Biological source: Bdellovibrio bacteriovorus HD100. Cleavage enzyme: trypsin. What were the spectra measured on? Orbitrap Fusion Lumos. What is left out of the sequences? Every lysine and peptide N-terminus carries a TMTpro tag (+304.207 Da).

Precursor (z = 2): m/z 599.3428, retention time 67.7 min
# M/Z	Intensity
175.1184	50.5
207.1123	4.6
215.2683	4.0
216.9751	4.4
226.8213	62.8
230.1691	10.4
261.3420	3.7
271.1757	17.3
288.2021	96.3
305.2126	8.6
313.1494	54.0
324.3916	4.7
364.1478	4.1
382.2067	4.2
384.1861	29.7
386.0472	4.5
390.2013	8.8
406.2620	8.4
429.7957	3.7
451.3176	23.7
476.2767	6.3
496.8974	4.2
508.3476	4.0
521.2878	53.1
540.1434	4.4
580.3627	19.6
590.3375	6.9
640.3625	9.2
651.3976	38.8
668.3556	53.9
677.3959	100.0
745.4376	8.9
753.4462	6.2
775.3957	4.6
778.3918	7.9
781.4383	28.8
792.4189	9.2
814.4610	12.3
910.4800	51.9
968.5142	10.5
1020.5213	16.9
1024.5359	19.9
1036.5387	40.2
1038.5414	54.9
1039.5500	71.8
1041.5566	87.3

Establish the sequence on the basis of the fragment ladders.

Neutral mass 1196.671 Da (precursor m/z 599.3428, 2+).

y series | from C-terminus | start H2O + H+ (19.018):
y1 175.1184: +156.1006 = R
y2 288.2021: +113.0837 = L/I
y ion 677.3959: +389.1938 = residues not identified by this step
y ion 792.4189: +115.0230 = D
Remainder from the last y ion to MH+: 405.26 = T with the terminal +304.21

Here is the b series, read from the N-terminus and starting from a proton (1.007):
b1 406.2620: +405.2547 = T with the terminal +304.21
b2 521.2878: +115.0258 = D
b3 668.3556: +147.0678 = F
b4 781.4383: +113.0827 = L/I
b5 910.4800: +129.0417 = E
The whole peptide (MH+ - H2O) lies 269.19 above the last b ion, matching perhaps L/I + R (order unknown)

TDFIELR, calculated mass 1196.673 Da, is the peptide that was matched. The ladders do not distinguish L from I.

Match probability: 98%
Fragment ions: y5 = 677.3959, y2 = 288.2021, b3 = 668.3556, b2 = 521.2878, b5 = 910.4800, y1 = 175.1184, b4 = 781.4383, y2-NH3 = 271.1757, a3 = 640.3625, y6 = 792.4189, internal FIE = 390.2013, intact tag = 305.2126, b1 = 406.2620, precursor-H2O²⁺ = 590.3375, a4 = 753.4462, y6-NH3 = 775.3957